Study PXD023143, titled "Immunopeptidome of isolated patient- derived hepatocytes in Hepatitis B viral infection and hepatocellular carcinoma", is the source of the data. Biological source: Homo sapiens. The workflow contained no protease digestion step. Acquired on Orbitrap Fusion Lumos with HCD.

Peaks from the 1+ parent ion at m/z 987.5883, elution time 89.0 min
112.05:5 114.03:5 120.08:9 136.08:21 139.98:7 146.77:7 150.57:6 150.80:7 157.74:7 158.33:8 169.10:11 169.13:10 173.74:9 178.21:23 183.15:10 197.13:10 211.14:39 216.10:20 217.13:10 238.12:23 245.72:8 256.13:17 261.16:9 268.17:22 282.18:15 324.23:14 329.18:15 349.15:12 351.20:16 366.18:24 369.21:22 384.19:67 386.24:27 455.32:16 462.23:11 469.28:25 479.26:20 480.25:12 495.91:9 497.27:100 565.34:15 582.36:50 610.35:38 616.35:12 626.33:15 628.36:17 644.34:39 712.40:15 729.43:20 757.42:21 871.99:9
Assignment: LPASQIFIV [confident, 99%]
Chemical formula: C48H78N10O12
Mass error: +1.0 ppm
Intensity explained: 58%
Bond coverage: 6 of 8
Protein: Membrane-associated phosphatidylinositol transfer protein 3 (PITPNM3, Q9BZ71)
Protein positions: 853-861
Organism: Homo sapiens
Measured neutral mass: 986.581 Da
Peak identities:
b2 +LP 211.14
b3 +A 282.18
b4 +S 369.21
b5 +Q 497.27
b6 +I 610.35
b7 +F 757.42
b4-18 351.20
b5-18 479.26
b5-17 480.25
a2 183.15
a5 469.28
a6 582.36
a7 729.43
internal PAS-18 238.12
internal PAS 256.13
internal SQI 329.18
internal PASQ 384.19
internal PASQIF 644.34
imm. F 120.08